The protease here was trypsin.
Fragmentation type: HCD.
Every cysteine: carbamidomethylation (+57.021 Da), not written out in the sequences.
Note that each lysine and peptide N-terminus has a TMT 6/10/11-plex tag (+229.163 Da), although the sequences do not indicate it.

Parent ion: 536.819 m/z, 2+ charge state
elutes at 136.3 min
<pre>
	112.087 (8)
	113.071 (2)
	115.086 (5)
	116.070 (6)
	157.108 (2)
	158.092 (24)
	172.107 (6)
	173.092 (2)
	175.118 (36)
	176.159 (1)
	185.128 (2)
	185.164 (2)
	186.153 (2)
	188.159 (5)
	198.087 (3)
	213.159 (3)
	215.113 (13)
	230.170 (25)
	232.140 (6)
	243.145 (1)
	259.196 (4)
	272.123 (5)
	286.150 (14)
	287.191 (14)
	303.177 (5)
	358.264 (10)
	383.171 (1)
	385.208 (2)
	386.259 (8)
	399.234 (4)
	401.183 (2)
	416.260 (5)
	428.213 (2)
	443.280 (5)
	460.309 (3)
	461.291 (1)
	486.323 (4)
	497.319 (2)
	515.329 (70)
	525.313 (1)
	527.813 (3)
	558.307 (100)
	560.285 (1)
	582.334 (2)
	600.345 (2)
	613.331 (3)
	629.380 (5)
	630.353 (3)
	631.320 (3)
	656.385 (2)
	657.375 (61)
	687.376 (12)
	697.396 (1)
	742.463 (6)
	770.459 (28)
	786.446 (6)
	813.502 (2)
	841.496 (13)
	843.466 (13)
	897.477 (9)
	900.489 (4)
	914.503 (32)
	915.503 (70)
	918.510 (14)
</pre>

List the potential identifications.
GVGDVLAGR [0.99]

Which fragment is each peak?
immonium R-NH3 at 112.087; y1-H2O+ at 157.108; y1-NH3+ at 158.092; y1+ at 175.118; LA internal at 185.128; VL-CO internal at 185.164; VL internal at 213.159; y2-NH3+ at 215.113; whole tag at 230.170; y2+ at 232.140; a1+ at 259.196; VGD internal at 272.123; y3-NH3+ at 286.150; b1+ at 287.191; y3+ at 303.177; a2+ at 358.264; GDVL internal at 385.208; b2+ at 386.259; y4-NH3+ at 399.234; y4+ at 416.260; b3+ at 443.280; y5+ at 515.329; p-H2O++ at 527.813; b4+ at 558.307; y6-NH3+ at 613.331; a5+ at 629.380; y6+ at 630.353; b5+ at 657.375; y7+ at 687.376; a6+ at 742.463; b6+ at 770.459; y8+ at 786.446; a7+ at 813.502; b7+ at 841.496